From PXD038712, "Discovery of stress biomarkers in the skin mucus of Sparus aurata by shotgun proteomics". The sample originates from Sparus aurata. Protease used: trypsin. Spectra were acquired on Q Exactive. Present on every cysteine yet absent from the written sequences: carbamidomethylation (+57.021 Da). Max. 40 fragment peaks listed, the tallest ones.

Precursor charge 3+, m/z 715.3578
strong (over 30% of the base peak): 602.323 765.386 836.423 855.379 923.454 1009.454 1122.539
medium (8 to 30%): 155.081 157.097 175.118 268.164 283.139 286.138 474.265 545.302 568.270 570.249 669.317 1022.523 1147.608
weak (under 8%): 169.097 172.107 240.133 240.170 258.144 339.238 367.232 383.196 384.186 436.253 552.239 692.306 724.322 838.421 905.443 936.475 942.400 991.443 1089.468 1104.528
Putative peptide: VGEPGQTGEPGLVSAYGAGLER
How sure: firm
Mods: none; Chemical formula: C92H146N26O33; Calculated monoisotopic mass: 2143.0546 Da; Precursor error: -1.4 ppm; Explained intensity: 88%; Bonds covered: 15 of 21; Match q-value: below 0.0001; Species: Sparus aurata; Order taken from the database: V1-G2, G5-Q6, G8-E9, P10-G11, G19-E21
Interpreted peaks: y_1+ at 175.118; y_4+ at 474.265; y_5+ at 545.302; y_6+ at 602.323; y_7+ at 765.386; y_8+ at 836.423; y_9+ at 923.454; y_10+ at 1022.523; b_2+ at 157.097; b_3+ at 286.138; b_4+ at 383.196; b_6+ at 568.270; b_7+ at 669.317; b_9+ at 855.379; b_11+ at 1009.454; b_12+ at 1122.539; y_9-H2O+ at 905.443; b_11-H2O+ at 991.443; b_12-H2O+ at 1104.528; a_3+ at 258.144; internal PG at 155.081; internal PGL at 268.164; internal PGQ at 283.139; internal PGLV at 367.232; internal PGQT at 384.186; internal PGQTGE at 570.249